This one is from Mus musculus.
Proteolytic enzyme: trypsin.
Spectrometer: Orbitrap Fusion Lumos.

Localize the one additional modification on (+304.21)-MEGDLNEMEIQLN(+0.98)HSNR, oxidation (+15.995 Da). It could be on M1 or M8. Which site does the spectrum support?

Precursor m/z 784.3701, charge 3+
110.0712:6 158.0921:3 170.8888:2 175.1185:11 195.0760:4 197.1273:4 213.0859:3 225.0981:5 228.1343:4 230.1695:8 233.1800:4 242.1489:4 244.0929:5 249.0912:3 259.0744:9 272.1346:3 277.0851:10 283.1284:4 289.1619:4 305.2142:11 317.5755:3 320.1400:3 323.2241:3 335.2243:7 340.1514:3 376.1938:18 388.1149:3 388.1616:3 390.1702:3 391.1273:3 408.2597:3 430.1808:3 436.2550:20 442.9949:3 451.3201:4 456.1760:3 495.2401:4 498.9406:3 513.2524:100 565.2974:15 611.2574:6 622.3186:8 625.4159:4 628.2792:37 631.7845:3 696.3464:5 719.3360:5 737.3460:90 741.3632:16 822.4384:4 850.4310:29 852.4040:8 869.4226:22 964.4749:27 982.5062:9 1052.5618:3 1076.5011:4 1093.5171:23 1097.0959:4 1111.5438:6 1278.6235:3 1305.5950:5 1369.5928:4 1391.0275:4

The modification resides on M8; written in full, (+304.21)-MEGDLNEM(+15.99)EIQLN(+0.98)HSNR. b4 at 737.3460, b5 at 850.4310 and b6 at 964.4749 will fit M8 but will not fit M1.

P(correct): 0.99
Fragment annotation:
m/z 175.1185: y1 +R
m/z 289.1619: y2 +N
m/z 376.1938: y3 +S
m/z 513.2524: y4 +H
m/z 628.2792: y5 +N(+0.98)
m/z 741.3632: y6 +L
m/z 869.4226: y7 +Q
m/z 982.5062: y8 +I
m/z 1111.5438: y9 +E
m/z 436.2550: b1 +(+304.21)-M
m/z 565.2974: b2 +E
m/z 622.3186: b3 +G
m/z 737.3460: b4 +D
m/z 850.4310: b5 +L
m/z 964.4749: b6 +N
m/z 1093.5171: b7 +E
m/z 1369.5928: b9 +M(+15.99)E
m/z 158.0921: y1-NH3
m/z 272.1346: y2-NH3
m/z 495.2401: y4-H2O
m/z 611.2574: y5-NH3
m/z 719.3360: b4-H2O
m/z 1305.5950: b9-CH4SO
m/z 408.2597: a1
m/z 822.4384: a5
m/z 225.0981: int(HS)
m/z 228.1343: int(LN)
m/z 242.1489: int(IQ)
m/z 244.0929: int(NE)
m/z 249.0912: int(EM(+15.99)-CO)
m/z 259.0744: int(EM(+15.99)-H2O)
m/z 277.0851: int(EM(+15.99))
m/z 390.1702: int(M(+15.99)EI)
m/z 391.1273: int(NEM(+15.99))
m/z 110.0712: imm(H)
m/z 305.2142: cleaved tag